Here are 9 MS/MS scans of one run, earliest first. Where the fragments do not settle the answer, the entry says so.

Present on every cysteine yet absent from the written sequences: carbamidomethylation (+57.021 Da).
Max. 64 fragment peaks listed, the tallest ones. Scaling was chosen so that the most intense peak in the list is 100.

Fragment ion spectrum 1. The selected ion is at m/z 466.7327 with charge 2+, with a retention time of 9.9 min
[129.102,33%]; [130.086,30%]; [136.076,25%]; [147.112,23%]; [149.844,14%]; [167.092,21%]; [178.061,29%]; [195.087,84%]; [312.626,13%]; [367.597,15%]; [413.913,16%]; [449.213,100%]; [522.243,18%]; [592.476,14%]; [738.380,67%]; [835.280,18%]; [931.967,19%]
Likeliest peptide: GHGNGVYTK
Confidence: 75%
Fragment ions:
y1-H2O: 129.102
y1-NH3: 130.086
Y immonium: 136.076
y1: 147.112
a2: 167.092
b2: 195.087
b6: 522.243
y7: 738.380

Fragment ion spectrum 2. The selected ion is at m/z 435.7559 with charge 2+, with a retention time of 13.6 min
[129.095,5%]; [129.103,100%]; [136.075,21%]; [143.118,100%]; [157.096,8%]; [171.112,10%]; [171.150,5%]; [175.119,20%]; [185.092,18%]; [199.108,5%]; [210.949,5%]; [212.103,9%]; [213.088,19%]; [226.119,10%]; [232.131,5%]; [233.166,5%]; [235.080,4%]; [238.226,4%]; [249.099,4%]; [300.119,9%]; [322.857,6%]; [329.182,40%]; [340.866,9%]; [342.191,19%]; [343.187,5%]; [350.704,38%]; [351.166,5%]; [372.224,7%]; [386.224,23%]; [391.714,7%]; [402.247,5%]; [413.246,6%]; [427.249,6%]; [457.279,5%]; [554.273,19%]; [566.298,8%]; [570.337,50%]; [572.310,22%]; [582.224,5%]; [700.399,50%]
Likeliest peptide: GIKDKPNV
Confidence: 80%
Fragment ions:
a2: 143.118
b2: 171.112
b4-NH3++: 199.108
int. PN: 212.103
y2: 232.131
y3: 329.182
y6-NH3++: 342.191
y6++: 350.704
int. KDK: 372.224
p-NH3++: 427.249
y4: 457.279
y5: 572.310
y6: 700.399

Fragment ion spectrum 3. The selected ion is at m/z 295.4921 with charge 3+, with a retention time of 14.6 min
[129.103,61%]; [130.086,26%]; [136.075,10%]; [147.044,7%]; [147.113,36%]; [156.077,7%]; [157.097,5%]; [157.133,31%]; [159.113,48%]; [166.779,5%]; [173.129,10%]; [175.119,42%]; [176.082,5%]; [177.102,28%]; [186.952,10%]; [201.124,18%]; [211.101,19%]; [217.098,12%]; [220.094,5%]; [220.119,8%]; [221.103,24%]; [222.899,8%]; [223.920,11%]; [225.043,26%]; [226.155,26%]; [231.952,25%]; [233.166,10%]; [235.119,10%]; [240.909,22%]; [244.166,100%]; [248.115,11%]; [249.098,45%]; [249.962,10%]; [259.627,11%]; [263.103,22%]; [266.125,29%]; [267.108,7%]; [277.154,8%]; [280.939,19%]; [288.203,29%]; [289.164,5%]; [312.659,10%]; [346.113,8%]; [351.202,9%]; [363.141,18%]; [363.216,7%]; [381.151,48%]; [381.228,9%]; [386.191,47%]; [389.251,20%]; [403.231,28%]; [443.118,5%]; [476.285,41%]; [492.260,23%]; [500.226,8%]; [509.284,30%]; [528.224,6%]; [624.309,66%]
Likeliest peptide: IFDQHPK
Confidence: 99%
PTMs: none | Mass error: -0.8 ppm | Bond coverage: 6 of 6 | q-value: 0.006 | Taxon: Dictyostelium discoideum
Fragment ions:
y1-H2O: 129.103
y1-NH3: 130.086
y1: 147.113
y2-H2O: 226.155
a2: 233.166
y2: 244.166
y5++: 312.659
y3-H2O: 363.216
int. DQH: 381.151
y3: 381.228
y6++: 386.191
y4-NH3: 492.260
y4: 509.284
int. FDQH: 528.224
y5: 624.309

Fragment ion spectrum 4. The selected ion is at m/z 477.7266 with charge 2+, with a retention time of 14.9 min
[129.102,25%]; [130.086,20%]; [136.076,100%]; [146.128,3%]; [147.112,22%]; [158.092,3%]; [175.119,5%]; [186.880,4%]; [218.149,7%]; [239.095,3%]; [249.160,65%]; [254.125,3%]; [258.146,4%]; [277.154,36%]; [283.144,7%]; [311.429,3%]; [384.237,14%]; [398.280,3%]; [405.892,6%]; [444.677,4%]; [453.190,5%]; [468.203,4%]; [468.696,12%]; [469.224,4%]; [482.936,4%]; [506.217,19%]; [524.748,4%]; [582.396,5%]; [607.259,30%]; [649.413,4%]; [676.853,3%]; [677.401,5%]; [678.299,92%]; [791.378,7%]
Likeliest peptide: YLATGCNR
Confidence: 90%
PTMs: only the fixed ones | Mass error: -0.3 ppm | Bond coverage: 5 of 7 | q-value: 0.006 | Taxon: Dictyostelium discoideum
Fragment ions:
Y immonium: 136.076
y1-NH3: 158.092
y1: 175.119
a2: 249.160
b2: 277.154
y4: 506.217
y5: 607.259
y6: 678.299
y7: 791.378

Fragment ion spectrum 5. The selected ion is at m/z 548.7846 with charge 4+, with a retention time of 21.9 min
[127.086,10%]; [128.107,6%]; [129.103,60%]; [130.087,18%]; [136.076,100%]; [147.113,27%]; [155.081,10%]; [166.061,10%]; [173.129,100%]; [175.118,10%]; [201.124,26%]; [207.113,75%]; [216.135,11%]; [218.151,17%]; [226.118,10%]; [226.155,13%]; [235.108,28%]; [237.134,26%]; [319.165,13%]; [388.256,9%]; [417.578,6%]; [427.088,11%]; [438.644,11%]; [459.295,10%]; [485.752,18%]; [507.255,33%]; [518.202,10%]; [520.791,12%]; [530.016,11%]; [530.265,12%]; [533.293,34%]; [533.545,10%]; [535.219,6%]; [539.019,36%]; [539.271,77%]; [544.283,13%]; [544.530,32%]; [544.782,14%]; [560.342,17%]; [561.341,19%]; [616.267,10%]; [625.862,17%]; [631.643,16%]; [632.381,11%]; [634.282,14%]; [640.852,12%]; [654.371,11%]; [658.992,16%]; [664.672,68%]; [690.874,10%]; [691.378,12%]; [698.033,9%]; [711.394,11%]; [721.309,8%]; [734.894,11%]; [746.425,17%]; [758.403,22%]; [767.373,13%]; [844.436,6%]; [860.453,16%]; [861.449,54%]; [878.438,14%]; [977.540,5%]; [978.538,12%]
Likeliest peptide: TVVHCSSNGPLGPKPTQIGDK
Confidence: 98%
PTMs: only the fixed ones | Mass error: +1.7 ppm | Bond coverage: 10 of 20 | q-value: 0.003 | Taxon: Dictyostelium discoideum
Fragment ions:
y1-H2O: 129.103
y1-NH3: 130.087
y1: 147.113
a2: 173.129
b2: 201.124
y3: 319.165
y12+++: 417.578
y10++: 520.791
p-H2O++++: 544.283
p-NH3++++: 544.530
p-NH3++++ 13C: 544.782
y12++: 625.862
y18+++: 631.643
y13++: 654.371
y19+++: 664.672
y14++: 711.394
y7: 758.403
y17++: 878.438

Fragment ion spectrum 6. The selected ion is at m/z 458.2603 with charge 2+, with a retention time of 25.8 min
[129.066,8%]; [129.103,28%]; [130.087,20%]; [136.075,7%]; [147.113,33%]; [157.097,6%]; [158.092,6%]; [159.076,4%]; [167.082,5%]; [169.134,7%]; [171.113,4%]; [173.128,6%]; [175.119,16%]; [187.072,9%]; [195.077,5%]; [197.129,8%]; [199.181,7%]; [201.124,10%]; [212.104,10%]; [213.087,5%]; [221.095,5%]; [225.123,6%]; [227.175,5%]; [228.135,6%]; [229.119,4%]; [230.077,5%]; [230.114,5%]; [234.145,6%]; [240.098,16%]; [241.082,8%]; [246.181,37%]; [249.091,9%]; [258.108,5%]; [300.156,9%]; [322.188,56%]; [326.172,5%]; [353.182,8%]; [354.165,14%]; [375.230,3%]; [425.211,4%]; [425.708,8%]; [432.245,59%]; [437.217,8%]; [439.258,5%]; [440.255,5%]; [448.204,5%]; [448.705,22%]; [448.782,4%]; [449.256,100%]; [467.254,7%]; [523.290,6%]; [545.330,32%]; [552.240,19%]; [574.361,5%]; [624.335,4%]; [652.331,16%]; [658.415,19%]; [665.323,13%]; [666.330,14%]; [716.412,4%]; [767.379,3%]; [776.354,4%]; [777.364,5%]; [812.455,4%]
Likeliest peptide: QELLGEVK
Confidence: 98%
PTMs: none | Mass error: -1.4 ppm | Bond coverage: 5 of 7 | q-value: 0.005 | Taxon: Dictyostelium discoideum
Fragment ions:
y1-H2O: 129.103
y1-NH3: 130.087
y1: 147.113
int. GE-CO: 159.076
int. LG: 171.113
int. GE: 187.072
int. LL-CO: 199.181
int. EV-CO: 201.124
int. LL: 227.175
int. EV: 229.119
a2: 230.114
b2-H2O: 240.098
b2-NH3: 241.082
y2: 246.181
b2: 258.108
int. LGE: 300.156
b3-H2O: 353.182
b3-NH3: 354.165
y4: 432.245
p-H2O++: 449.256
b4-NH3: 467.254
b5-H2O: 523.290
y5: 545.330
b6-H2O: 652.331
y6: 658.415

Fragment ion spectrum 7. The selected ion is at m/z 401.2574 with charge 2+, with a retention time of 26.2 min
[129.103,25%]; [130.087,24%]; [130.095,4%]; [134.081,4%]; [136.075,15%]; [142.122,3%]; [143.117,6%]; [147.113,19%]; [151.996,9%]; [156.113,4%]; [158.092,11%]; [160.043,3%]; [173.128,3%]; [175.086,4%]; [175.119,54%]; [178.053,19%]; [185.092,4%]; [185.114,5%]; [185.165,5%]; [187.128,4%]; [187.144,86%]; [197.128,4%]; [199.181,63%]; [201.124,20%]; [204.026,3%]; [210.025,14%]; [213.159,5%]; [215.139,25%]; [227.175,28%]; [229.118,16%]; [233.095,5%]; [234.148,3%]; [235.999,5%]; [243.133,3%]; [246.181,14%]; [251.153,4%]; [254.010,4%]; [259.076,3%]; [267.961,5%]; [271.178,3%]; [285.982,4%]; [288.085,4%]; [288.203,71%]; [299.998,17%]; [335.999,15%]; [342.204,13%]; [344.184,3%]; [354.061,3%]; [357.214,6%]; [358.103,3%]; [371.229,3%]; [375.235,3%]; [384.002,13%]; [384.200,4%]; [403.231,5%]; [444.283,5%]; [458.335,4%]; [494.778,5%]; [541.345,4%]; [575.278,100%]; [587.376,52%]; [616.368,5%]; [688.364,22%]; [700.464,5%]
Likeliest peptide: TIDLLVK
Confidence: 50%
Other possibilities: TIEVIVK, 10%
Fragment ions for the first candidate:
y1-H2O: 129.103
y1-NH3: 130.087
y1: 147.113
a2: 187.144
b2-H2O: 197.128
b2: 215.139
y2: 246.181
int. IDL: 342.204
y5: 587.376
y6: 700.464

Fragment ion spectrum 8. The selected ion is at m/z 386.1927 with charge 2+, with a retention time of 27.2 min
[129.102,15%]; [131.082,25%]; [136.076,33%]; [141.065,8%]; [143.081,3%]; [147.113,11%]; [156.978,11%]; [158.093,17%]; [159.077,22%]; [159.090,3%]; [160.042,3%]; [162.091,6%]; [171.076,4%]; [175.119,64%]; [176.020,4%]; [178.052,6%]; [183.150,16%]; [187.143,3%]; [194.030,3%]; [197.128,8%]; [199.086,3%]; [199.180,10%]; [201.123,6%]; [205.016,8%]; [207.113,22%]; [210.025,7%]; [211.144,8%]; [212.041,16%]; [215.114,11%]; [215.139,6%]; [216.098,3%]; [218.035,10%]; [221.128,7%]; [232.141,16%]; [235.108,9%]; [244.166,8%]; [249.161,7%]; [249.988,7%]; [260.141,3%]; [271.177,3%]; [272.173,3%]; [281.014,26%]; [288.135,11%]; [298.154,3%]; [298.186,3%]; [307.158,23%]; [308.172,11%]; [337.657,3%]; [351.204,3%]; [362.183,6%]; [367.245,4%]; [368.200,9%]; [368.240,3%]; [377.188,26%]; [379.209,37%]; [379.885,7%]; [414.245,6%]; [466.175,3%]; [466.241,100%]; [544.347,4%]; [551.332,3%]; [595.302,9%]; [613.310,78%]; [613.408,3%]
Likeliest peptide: GTFSFGR
Confidence: 85%
PTMs: none | Mass error: -0.4 ppm | Bond coverage: 5 of 6 | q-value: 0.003 | Taxon: Dictyostelium discoideum
Fragment ions:
a2: 131.082
b2-H2O: 141.065
y1-NH3: 158.093
b2: 159.077
y1: 175.119
int. FS-CO: 207.113
y2-NH3: 215.114
y2: 232.141
int. FS: 235.108
b3-H2O: 288.135
y5-H2O++: 298.154
y5++: 307.158
y3-NH3: 362.183
p-H2O++: 377.188
y3: 379.209
y4: 466.241
y5-H2O: 595.302
y5: 613.310

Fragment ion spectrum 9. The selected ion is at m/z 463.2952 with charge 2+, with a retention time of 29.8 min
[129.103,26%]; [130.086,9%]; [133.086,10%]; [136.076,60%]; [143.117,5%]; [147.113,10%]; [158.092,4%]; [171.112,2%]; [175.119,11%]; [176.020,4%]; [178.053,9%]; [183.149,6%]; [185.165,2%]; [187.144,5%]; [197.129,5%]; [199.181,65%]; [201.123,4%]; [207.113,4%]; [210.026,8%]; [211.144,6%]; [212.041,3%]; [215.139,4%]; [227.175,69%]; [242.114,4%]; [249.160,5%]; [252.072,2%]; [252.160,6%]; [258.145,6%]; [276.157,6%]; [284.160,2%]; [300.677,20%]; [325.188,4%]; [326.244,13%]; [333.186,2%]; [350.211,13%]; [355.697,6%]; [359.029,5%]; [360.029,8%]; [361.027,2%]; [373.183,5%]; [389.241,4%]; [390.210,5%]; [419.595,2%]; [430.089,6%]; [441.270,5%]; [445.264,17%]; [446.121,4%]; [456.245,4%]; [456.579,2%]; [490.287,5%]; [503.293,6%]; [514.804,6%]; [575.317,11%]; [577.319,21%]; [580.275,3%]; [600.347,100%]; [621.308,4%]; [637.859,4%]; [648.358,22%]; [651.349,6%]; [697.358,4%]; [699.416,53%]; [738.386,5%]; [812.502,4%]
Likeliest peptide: no confident match
Some peaks fit a peptide that may have been co-isolated: FKADLYASTLEK/3 at m/z 462.58, with y1 147.113, y2 276.157, y3 389.241, y4 490.287, b5 575.317, y5 577.319, y6 648.358, b6 738.386

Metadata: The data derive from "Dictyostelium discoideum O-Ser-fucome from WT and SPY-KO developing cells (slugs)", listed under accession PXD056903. Sample origin: Dictyostelium discoideum. O-fucosylated proteins of Dictyostelium discoideum slugs were captured by immunoprecipitation with anti-O-Ser-fucose antibodies. Wild-type AX3 was compared with a spy knockout lacking the O-fucosyltransferase, using three biological replicates with three technical replicates each. Recorded for this sample: strain: AX3; genotype: wild type; treatment: immunoprecipitation with anti-O-Ser-fucose antibody; extract: anti-FOS immunoprecipitate. The proteins had been digested by trypsin. Note that the data were acquired on Q Exactive Plus with HCD fragmentation.